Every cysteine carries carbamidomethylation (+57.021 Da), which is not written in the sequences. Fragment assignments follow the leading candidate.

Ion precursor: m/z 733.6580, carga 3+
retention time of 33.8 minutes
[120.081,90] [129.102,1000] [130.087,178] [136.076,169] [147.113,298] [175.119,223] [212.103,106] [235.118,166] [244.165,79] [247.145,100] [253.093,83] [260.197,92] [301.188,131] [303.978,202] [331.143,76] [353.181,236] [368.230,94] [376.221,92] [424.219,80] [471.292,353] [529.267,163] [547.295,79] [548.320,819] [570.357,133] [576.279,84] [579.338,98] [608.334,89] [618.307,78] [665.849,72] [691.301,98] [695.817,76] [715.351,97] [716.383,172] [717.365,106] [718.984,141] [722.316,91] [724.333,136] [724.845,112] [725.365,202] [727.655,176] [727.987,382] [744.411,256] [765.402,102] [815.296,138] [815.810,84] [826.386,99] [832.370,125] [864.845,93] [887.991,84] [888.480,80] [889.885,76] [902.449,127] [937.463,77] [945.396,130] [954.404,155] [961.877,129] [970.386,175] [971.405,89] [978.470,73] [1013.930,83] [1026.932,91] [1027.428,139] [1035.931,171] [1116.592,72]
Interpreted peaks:
- y1, 147.113
- y2, 260.197
- y4, 471.292
- y5, 570.357
- y12^2+, 695.817
- y14^2+, 832.370
- y15^2+, 889.885
- y16^2+, 954.404
- y17^2+, 1035.931
- b13^2+, 815.296
- b14^2+, 864.845
- b16^2+, 970.386
- b17^2+, 1026.932
- y1-18, 129.102
- y1-17, 130.087
- y16-18^2+, 945.396
- y17-17^2+, 1027.428
- b16-17^2+, 961.877
- parent-18^3+, 727.655
- parent-17^3+, 727.987
- imm(Y), 136.076
Interpretation: KYEDICPSTHNMDVPNIK with a calcium ion in place of two protons (+37.947 Da) (unlocalised)
Estimated confidence: highly likely

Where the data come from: Organism: Homo sapiens. The sample: run type: blank. Proteins were cut into peptides with trypsin. MS/MS on Q Exactive HF, fragmentation by HCD.